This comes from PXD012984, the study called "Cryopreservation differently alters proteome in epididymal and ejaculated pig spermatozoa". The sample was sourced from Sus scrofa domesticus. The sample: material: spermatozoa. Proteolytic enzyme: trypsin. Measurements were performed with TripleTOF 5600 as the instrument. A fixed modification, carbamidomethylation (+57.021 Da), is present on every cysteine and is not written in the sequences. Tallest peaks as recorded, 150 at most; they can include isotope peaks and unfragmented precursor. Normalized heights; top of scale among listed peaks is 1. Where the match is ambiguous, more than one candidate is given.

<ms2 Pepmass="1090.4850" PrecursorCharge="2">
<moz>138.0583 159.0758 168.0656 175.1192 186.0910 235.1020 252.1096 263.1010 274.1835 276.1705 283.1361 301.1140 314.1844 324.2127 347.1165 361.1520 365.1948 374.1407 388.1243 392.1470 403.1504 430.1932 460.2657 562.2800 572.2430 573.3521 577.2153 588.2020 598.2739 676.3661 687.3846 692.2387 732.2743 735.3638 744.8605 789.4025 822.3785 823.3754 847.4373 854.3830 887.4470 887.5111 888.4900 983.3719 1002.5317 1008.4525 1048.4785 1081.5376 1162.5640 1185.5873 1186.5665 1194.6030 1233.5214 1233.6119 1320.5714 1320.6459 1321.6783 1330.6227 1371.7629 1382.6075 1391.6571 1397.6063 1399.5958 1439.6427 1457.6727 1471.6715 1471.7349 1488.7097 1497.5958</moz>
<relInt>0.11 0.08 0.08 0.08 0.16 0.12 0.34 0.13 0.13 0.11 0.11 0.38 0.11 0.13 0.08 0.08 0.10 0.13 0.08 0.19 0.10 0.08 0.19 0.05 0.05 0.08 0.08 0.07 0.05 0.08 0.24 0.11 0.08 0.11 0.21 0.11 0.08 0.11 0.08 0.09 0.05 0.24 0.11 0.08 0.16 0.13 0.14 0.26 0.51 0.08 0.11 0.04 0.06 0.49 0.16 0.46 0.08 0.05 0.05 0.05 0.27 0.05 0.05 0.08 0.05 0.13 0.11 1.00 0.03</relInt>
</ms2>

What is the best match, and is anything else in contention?
- NADFEDPASACDSINLWVR (secure)

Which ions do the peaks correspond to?
159.0758 → int. AS
175.1192 → y1
186.0910 → b2
263.1010 → int. DF
274.1835 → y2
301.1140 → b3
392.1470 → int. DFE
430.1932 → int. DSIN
460.2657 → y3
573.3521 → y4
577.2153 → b5
687.3846 → y5
692.2387 → b6
744.8605 → y13++
887.5111 → y7
1002.5317 → y8
1162.5640 → y9
1233.6119 → y10
1320.6459 → y11
1391.6571 → y12
1471.6715 → y13-NH3
1488.7097 → y13

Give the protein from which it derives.
Serpin family E member 2 (SERPINE2, A0A8D0MM96), residues 191 to 209 (not unique: other genes encoding it, 5).

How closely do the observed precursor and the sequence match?
Calc. m/z 1090.4893, error -3.9 ppm.

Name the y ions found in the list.
y1, y2, y3, y4, y5, y7, y8, y9, y10, y11, y12 and y13.

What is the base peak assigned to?
m/z 1488.7097 is y13: the last 13 residues (PASACDSINLWVR), charge 1+.